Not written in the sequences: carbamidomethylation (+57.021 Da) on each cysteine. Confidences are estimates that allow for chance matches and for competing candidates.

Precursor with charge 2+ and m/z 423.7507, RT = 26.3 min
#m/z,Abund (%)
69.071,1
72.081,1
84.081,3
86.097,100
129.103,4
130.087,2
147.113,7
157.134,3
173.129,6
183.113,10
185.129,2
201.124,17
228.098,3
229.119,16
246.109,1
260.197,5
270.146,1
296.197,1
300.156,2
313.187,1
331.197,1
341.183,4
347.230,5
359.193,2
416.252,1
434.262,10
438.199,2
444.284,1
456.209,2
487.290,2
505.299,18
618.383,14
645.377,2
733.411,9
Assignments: 147.113 [y1+], 260.197 [y2+], 347.230 [y3+], 434.262 [y4+], 505.299 [y5+], 618.383 [y6+], 733.411 [y7+], 229.119 [b2+], 129.103 [y1-H2O+], 130.087 [y1-NH3+], 416.252 [y4-H2O+], 487.290 [y5-H2O+], 201.124 [a2+], 157.134 [internal IA-CO], 185.129 [internal IA], 228.098 [internal ASS-H2O], 246.109 [internal ASS], 300.156 [internal DIA], 359.193 [internal IASS], 84.081 [imm K-NH3], 86.097 [imm L/I]
Peptide candidates:
1) LDIASSLK - 99%
Mods: none
Molecular formula: C37H67N9O13
Calculated monoisotopic mass: 845.4858 Da
Precursor mass error: +1.2 ppm
Explained intensity: 87%
Cleavages seen: 7 of 7
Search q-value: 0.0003
Measured neutral mass: 845.487 Da
Residues whose order the peaks leave open: none

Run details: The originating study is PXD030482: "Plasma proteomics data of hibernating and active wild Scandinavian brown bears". The sample is from Ursus arctos arctos. Plasma proteomics of wild subadult Scandinavian brown bears sampled during hibernation (winter) and in the active state (summer). Paired winter and summer samples from the same bears allow identification of proteins linked to hibernation physiology. The sample: material: blood plasma (EDTA); extract: 50K MWCO filter permeate. The proteins had been digested by trypsin. Peptides were fragmented with HCD and the spectra were recorded on Q Exactive HF.